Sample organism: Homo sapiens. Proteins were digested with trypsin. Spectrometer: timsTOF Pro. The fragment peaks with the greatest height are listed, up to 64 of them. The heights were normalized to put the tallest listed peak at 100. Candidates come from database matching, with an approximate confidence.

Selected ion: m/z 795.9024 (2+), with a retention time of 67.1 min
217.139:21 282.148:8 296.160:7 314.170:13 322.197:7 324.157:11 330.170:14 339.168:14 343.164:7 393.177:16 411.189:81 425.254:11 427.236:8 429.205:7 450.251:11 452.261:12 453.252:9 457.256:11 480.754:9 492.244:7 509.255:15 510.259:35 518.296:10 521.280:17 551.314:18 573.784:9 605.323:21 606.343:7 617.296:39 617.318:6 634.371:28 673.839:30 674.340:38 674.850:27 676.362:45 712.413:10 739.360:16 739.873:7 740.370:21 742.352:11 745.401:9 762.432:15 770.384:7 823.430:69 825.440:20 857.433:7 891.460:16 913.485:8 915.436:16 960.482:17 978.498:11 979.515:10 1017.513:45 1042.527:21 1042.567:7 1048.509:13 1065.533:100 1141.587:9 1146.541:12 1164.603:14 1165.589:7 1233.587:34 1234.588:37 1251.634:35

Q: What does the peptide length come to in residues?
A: The peptide is 14 residues long.

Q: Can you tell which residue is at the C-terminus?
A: Arginine (R).

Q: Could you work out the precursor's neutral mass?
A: Computed: 1589.790 Da. Method: (m/z − 1.00728) × 2.

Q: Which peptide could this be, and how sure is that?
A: LMISEGHFASETIR
Probability: 0.99

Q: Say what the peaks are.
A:
  217.139 a(2)
  427.236 b(4)-H2O
  480.754 y(8)++
  509.255 y(9)++
  518.296 y(4)
  573.784 y(10)++
  605.323 y(5)
  617.296 y(11)++
  673.839 y(12)++
  674.340 y(12)++ isotope
  676.362 y(6)
  739.360 y(13)++
  823.430 y(7)
  915.436 b(8)
  960.482 y(8)
  1017.513 y(9)
  1146.541 y(10)
  1233.587 y(11)
  1234.588 y(11) isotope